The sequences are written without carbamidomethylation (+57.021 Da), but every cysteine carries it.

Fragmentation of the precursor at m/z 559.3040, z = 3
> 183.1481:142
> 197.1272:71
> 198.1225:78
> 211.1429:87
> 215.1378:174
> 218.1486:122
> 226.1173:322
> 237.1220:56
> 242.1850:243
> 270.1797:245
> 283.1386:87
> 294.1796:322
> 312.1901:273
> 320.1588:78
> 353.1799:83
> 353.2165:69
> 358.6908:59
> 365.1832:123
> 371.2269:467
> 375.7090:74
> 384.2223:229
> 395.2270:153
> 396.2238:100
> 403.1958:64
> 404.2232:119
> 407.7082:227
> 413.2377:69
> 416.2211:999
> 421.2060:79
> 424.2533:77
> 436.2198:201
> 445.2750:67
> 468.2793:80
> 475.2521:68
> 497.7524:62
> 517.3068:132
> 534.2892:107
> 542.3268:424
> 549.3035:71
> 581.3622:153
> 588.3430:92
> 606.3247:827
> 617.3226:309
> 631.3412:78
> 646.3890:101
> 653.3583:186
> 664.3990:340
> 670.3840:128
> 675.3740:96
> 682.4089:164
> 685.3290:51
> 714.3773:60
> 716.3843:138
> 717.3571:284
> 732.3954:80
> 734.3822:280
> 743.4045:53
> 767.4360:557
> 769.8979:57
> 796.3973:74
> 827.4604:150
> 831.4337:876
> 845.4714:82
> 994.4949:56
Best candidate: K(fo)LTPITYPQGLAM(ox)AK - 0.50 / (fo)-KLTPITYPQGLAM(ox)AK - 0.25 / KLT(fo)PITYPQGLAM(ox)AK - 0.10
Same sequence; the site is what is uncertain.
Species: Mus musculus | Measured neutral mass: 1674.890 Da
Explained peaks (first sequence): 183.15 = internal PI-28, 197.13 = internal LT-18, 198.12 = internal PQ-28, 211.14 = internal PI, 215.14 = internal LT, 218.15 = y2, 226.12 = internal PQ, 242.19 = a2, 270.18 = b2, 283.14 = internal PQG, 294.18 = internal LTP-18, 312.19 = internal LTP, 353.22 = b3-18, 365.18 = y3, 371.23 = b3, 384.22 = y8-64^2, 396.22 = internal PQGL, 403.20 = internal LAM(ox)A, 407.71 = y8-17^2, 413.24 = internal TPIT, 416.22 = y8^2, 436.22 = y4, 468.28 = b4, 475.25 = internal PITY, 497.75 = y9^2, 542.33 = y6-64, 549.30 = y5, 581.36 = b5, 606.32 = y6, 664.40 = b6-18, 670.38 = y7-64, 682.41 = b6, 717.36 = y7-17, 734.38 = y7, 767.44 = y8-64, 827.46 = b7-18, 831.43 = y8, 845.47 = b7, 994.49 = y9

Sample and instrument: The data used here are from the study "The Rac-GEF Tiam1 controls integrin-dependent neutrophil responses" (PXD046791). The sample is from Mus musculus. The study asks how the Rac-GEF Tiam1 controls neutrophil adhesion, migration and effector responses. Proteins binding nucleotide-free GST-Rac1-G15A were pulled down from fMLP-stimulated wild type and Tiam1 knockout mouse neutrophils and identified by mass spectrometry. The sample: material: neutrophils; treatment: fMLP; bait GST-Rac1-G15A; extract: GST-Rac1-G15A pull-down, high-pH reversed-phase fractions. Proteins were proteolysed with trypsin. Precursors were fragmented using HCD; instrument: Orbitrap Fusion Lumos.